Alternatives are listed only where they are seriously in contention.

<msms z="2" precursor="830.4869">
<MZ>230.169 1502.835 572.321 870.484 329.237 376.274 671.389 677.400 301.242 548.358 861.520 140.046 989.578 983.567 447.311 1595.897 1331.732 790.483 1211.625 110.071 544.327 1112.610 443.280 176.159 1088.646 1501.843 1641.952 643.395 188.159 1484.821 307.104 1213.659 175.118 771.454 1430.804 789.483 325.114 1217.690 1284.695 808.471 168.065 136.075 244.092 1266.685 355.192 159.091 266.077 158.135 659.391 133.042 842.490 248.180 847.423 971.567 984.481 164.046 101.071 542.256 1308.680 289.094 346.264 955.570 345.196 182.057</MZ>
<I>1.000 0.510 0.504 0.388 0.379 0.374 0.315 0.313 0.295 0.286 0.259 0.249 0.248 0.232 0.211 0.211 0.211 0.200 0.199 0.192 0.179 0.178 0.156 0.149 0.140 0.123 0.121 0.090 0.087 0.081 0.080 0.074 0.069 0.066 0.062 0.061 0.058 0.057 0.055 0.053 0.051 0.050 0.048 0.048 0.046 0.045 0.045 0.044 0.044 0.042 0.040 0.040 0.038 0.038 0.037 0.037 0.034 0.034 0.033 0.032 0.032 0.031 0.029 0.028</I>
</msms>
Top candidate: (+229.16)-VNEVQAIETAK(+229.16)
Confidence: high
Modified residues: a TMT 6/10/11-plex tag on the N-terminus and a TMT 6/10/11-plex tag on K11
Formula: C67[13C]8H128N16[15N]2O23
Calculated monoisotopic mass: 1658.9609 Da
Matched intensity: 68%
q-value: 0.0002
Assigned peaks:
101.07: Imm-Q
230.17: whole tag
244.09: internal NE
301.24: a1
329.24: b1
376.27: y1
443.28: b2
447.31: y2
544.33: a3
548.36: y3
572.32: b3
643.40: a4
659.39: y4-H2O
671.39: b4
677.40: y4
790.48: y5
842.49: a6
861.52: y6
870.48: b6
955.57: a7
971.57: y7-H2O
983.57: b7
989.58: y7
1088.65: y8
1112.61: b8
1213.66: b9
1217.69: y9
1266.69: b10-H2O
1284.70: b10
1331.73: y10

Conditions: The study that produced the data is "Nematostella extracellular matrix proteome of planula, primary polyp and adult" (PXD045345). Sample species: Nematostella vectensis. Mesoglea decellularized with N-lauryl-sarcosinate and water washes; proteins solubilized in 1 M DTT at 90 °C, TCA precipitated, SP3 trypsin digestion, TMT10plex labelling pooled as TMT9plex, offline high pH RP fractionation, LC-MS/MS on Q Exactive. Experimental condition: material: decellularized mesoglea (extracellular matrix). The peptides result from digestion with trypsin. Which instrument? Q Exactive.